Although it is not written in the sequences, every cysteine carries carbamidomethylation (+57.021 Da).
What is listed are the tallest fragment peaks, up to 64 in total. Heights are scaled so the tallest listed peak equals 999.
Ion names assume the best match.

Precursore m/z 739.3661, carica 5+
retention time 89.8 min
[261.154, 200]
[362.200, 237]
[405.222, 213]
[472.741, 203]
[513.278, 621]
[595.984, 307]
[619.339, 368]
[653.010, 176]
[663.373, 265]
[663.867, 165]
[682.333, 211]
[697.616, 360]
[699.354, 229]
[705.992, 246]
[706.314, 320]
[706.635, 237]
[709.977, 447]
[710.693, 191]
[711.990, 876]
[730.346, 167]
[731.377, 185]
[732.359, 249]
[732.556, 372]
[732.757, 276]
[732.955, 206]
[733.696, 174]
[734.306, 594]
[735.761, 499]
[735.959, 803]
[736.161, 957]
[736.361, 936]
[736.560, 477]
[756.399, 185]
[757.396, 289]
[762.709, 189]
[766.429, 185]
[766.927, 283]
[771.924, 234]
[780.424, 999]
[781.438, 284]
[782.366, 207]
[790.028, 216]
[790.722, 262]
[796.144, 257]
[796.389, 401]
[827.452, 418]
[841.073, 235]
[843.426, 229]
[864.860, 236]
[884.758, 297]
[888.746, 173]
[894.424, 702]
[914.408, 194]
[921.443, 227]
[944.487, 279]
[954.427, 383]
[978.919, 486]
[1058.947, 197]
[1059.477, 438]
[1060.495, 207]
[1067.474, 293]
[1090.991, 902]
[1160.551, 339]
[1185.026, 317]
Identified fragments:
| m/z | ion |
|---|---|
| 261.154 | y2 +NK |
| 362.200 | y3 +T |
| 619.339 | y6 +SGI |
| 756.399 | y7 +H |
| 843.426 | y8 +S |
| 944.487 | y9 +T |
| 472.741 | y9++ |
| 1160.551 | y11 +TD |
| 782.366 | y15++ |
| 954.427 | y18++ +TQD |
| 1067.474 | y20++ +PE |
| 711.990 | y20+++ |
| 790.028 | y22+++ +PH |
| 513.278 | b4 |
| 699.354 | b5 +W |
| 827.452 | b6 +K |
| 663.373 | b11++ |
| 780.424 | b13++ +PH |
| 595.984 | b15+++ +PE |
| 710.693 | b18+++ +TQD |
| 730.346 | y14-NH3++ |
| 1058.947 | y20-NH3++ |
| 682.333 | b5-NH3 |
| 405.222 | b6-H2O++ |
| 771.924 | b13-NH3++ |
| 735.761 | precursor-H2O^5 |
| 735.959 | precursor-NH3^5 |
| 736.161 | precursor-NH3^5 iso1 |
| 736.361 | precursor-NH3^5 iso2 |
| 736.560 | precursor-NH3^5 iso3 |
Candidates:
1. QLRDWKSQLAVPHPETQDSSTQTDTSHSGITNK, 0.90
Mods: none | Elemental formula: C155H246N48O57 | Theoretical neutral mass: 3691.7826 Da | Share of listed intensity explained: 53% | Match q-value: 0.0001 | Order not shown by the fragments: Q1-D4, S7-V11, P12-H13, P14-E15, T16-D18, S19-Q22, T23-D24, S28-I30, N32-K33

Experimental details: Species in the dataset: Homo sapiens and Mus musculus. Digestion of the proteins employed trypsin. The instrument in this experiment was Q Exactive.